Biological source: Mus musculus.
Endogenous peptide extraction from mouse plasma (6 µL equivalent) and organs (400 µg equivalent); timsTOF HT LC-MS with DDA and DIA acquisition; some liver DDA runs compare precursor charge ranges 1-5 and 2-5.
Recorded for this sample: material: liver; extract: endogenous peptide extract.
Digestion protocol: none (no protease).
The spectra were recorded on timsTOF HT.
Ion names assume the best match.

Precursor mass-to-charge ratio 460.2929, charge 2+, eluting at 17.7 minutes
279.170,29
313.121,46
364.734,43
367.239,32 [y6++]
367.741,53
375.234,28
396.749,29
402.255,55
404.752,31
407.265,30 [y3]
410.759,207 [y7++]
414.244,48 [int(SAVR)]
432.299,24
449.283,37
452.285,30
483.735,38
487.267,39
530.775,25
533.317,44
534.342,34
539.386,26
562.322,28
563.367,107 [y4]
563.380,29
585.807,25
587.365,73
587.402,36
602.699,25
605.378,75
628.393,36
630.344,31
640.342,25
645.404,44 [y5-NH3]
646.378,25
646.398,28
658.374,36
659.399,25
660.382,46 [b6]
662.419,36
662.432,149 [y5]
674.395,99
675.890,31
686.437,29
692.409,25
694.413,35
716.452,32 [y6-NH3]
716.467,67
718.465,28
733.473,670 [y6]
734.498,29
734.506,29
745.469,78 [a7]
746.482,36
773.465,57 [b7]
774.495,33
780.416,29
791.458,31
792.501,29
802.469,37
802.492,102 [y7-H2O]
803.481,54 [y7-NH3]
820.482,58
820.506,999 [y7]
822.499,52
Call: VSAVRFLK 99%
Formula: C43H74N12O10 | Calculated mass: 918.5651 Da | Matched intensity: 59% | Backbone bonds with an ion: 7 of 7 | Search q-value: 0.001 | Taxon: Mus musculus | Observed mass: 918.571 Da